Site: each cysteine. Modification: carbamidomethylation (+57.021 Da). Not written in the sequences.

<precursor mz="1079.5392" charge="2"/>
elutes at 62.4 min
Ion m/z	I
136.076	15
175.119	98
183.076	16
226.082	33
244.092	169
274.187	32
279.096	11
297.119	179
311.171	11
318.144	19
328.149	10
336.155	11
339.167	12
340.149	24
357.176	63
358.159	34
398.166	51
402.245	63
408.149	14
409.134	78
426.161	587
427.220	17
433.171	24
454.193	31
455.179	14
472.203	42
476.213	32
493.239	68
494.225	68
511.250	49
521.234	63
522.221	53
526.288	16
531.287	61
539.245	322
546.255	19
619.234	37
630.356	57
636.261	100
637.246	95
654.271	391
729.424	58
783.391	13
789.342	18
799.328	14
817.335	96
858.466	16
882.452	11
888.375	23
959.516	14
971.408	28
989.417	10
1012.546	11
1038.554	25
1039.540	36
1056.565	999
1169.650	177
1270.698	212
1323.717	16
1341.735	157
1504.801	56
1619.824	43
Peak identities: 175.119 -> y1 | 274.187 -> y2 | 402.245 -> y3 | 531.287 -> y4 | 630.356 -> y5 | 729.424 -> y6 | 858.466 -> y7 | 959.516 -> y8 | 1056.565 -> y9 | 1169.650 -> y10 | 1270.698 -> y11 | 1341.735 -> y12 | 1504.801 -> y13 | 1619.824 -> y14 | 183.076 -> b2 | 297.119 -> b3 | 426.161 -> b4 | 539.245 -> b5 | 654.271 -> b6 | 817.335 -> b7 | 888.375 -> b8 | 989.417 -> b9 | 1038.554 -> y9-18 | 1039.540 -> y9-17 | 1323.717 -> y12-18 | 408.149 -> b4-18 | 409.134 -> b4-17 | 521.234 -> b5-18 | 522.221 -> b5-17 | 636.261 -> b6-18 | 637.246 -> b6-17 | 799.328 -> b7-18 | 971.408 -> b9-18 | 398.166 -> a4 | 511.250 -> a5 | 789.342 -> a7 | 226.082 -> int(NE-18) | 244.092 -> int(NE) | 279.096 -> int(DY) | 318.144 -> int(YAT-18) | 328.149 -> int(PTE) | 336.155 -> int(YAT) | 339.167 -> int(NEL-18) | 340.149 -> int(ELD-18) | 357.176 -> int(NEL) | 358.159 -> int(ELD) | 427.220 -> int(PTEV) | 472.203 -> int(NELD) | 526.288 -> int(PTEVV) | 136.076 -> Y immonium
Call: [-17.0265]-QANELDYATLPTEVVEQVR
Conf.: 0.99
Molecular formula: C94H148N24O34; Calculated mass: 2157.0590 Da; Explained intensity: 93%; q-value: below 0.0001; Order taken from the database: Q1-A2

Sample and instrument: Cleavage enzyme: trypsin. Data were collected with HCD fragmentation on Q Exactive.